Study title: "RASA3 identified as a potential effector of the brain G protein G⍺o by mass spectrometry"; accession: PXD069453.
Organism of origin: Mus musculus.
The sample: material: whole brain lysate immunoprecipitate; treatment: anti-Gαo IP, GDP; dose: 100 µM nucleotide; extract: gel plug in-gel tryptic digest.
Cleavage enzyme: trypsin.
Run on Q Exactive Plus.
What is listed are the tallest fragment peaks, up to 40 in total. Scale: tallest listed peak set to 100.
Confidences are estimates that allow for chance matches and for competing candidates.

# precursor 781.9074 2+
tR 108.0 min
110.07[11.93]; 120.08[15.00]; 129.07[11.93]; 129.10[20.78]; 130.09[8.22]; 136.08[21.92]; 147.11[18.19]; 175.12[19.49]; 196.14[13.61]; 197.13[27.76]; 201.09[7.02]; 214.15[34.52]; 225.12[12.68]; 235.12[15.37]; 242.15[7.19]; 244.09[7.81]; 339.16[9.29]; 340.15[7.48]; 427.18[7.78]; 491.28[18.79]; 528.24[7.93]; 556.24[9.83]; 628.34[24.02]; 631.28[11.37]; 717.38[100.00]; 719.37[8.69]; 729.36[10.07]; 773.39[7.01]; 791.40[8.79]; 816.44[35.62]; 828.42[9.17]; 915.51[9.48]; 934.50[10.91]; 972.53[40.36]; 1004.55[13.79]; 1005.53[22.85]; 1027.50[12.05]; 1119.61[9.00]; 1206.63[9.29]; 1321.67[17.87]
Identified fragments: 147.11 y1; 491.28 y5; 717.38 y7; 816.44 y8; 915.51 y9; 972.53 y10; 1119.61 y11; 1206.63 y12; 1321.67 y13; 242.15 b2; 129.10 y1-H2O; 130.09 y1-NH3; 225.12 b2-NH3; 339.16 b3-H2O; 340.15 b3-NH3; 427.18 b4-NH3; 631.28 b6-NH3; 729.36 b7-H2O; 828.42 b8-H2O; 214.15 a2; 773.39 parent-NH3(2+); 197.13 internal-VP; 120.08 Imm-F
Assignment: QIDSFGVVPESGSLK (0.99)
Mods: none
Theoretical neutral mass: 1561.7988 Da
Intensity explained: 66%
Cleavages seen: 9 of 14
Protein: Rab11 family-interacting protein 2 (Rab11fip2, G3XA57)
Location: 255-269
Precursor neutral mass: 1561.800 Da